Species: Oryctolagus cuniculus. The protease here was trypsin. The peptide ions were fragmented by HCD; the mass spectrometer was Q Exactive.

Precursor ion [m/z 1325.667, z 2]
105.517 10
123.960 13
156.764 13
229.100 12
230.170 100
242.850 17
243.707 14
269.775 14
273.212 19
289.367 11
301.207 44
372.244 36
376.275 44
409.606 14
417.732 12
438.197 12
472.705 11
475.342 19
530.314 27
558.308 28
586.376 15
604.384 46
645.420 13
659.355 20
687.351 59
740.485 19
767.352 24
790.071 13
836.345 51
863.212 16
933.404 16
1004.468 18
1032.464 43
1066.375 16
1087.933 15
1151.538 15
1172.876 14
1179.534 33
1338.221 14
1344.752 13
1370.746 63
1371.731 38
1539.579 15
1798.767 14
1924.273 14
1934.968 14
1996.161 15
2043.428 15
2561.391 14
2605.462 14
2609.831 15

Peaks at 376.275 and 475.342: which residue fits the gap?
Gap: 99.067 | Match: valine (V) | Residue mass: 99.068

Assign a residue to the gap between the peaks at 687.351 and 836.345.
The observed gap, 148.994, agrees with the residue mass of cysteine (C) with methylthio (MMTS) blocking, 148.997.

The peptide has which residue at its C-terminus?
Lysine, symbol K.

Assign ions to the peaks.
376.275 is y1 +K(tmt), 475.342 is y2 +V, 604.384 is y3 +E, 1370.746 is y11, 301.207 is b1 +(tmt)-A, 372.244 is b2 +A, 558.308 is b4 +GE, 687.351 is b5 +E, 836.345 is b6 +C(mmts), 933.404 is b7 +P, 1032.464 is b8 +V, 1179.534 is b9 +F, 586.376 is y3-H2O, 273.212 is a1, 530.314 is a4, 659.355 is a5, 1004.468 is a8, 1151.538 is a9, 438.197 is int(PPGGE), 230.170 is cleaved tag

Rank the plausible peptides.
1) (tmt)-AAGEEC(mmts)PVFTPPGGETLDEVK(tmt): high, 99%

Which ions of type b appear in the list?
b1, b2, b4, b5, b6, b7, b8 and b9.